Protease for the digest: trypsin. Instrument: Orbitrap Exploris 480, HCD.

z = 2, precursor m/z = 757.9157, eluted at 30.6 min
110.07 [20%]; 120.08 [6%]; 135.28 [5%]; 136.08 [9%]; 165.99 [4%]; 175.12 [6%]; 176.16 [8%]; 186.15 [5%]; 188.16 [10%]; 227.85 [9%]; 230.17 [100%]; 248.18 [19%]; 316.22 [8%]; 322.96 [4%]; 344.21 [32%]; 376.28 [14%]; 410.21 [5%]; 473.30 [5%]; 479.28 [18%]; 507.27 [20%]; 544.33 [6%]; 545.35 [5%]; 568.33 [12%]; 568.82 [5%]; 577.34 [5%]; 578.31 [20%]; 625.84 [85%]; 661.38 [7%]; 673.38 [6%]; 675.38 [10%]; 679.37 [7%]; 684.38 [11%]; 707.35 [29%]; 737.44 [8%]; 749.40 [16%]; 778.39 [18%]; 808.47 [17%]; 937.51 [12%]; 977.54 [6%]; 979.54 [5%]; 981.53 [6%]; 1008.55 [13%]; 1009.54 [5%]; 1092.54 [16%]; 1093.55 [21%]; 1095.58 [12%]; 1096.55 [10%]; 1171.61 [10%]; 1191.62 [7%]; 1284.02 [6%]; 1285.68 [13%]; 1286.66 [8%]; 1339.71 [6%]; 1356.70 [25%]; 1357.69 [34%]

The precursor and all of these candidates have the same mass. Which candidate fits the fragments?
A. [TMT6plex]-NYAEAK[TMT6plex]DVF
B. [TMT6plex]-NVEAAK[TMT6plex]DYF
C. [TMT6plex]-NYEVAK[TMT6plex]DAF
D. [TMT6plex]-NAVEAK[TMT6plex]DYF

[TMT6plex]-NYAEAK[TMT6plex]DVF, option A.

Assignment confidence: almost certain, 99%
Annotated peaks: 230.17 is whole tag, 625.84 is b7++, 344.21 is b1, 707.35 is b4, 578.31 is b3, 507.27 is b2, 479.28 is a2, 778.39 is b5, 808.47 is y5, 749.40 is precursor-NH3++, 1008.55 is y7, 568.33 is b6++, 937.51 is y6, 675.38 is b8++, 1171.61 is y8, 136.08 is Imm-Y, 316.22 is a1, 737.44 is y4, 544.33 is internal-AK[TMT6plex]D, 673.38 is internal-EAK[TMT6plex]D, 120.08 is Imm-F